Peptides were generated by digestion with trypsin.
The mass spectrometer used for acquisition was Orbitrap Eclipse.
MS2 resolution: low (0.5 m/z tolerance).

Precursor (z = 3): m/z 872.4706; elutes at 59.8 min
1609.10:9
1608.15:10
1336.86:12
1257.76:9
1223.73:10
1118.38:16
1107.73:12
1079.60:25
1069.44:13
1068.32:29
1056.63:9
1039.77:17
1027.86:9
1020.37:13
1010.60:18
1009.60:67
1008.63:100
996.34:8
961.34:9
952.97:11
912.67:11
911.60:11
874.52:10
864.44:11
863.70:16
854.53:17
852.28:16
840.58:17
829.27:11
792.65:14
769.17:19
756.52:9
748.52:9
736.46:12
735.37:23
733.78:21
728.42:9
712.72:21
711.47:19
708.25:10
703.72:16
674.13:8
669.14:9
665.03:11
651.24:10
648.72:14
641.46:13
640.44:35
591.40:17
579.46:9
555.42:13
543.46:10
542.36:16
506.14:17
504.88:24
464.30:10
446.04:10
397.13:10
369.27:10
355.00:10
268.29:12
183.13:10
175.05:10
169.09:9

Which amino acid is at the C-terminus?
Arginine, symbol R.

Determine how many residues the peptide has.
Length: 27 residues.

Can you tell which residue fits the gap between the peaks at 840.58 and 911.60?
Observed difference: 71.02. Matching residue: alanine (A). Residue mass: 71.04.

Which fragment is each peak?
y7 (711.47) | y8 (840.58) | y9 (911.60) | y10 (1008.63) | y10^2+ (504.88) | y11 (1079.60) | y18^2+ (864.44) | y23^2+ (1118.38) | b3 (268.29) | b8 (792.65) | b8^2+ (397.13) | b11^2+ (542.36) | b14 (1336.86) | b15^2+ (733.78) | b16^2+ (769.17) | b20^2+ (952.97) | b5-H2O (464.30) | b14^2+ or y14^2+ (669.14) | y10 isotope (1009.60)

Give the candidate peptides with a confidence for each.
LGPLTGPRPPPPVGEAAPAEAPSPSPR
Reliability: 0.99

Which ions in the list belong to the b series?
b3, b8, b11, b14, b15, b16 and b20.

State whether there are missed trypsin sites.
Missed sites: 0.

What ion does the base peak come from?
The peak at m/z 1008.63 belongs to y10, i.e. the last 10 residues (PAEAPSPSPR), charge 1+.

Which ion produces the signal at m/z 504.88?
The annotation at m/z 504.88 is y10^2+, which stands for the last 10 residues (PAEAPSPSPR), charge 2+.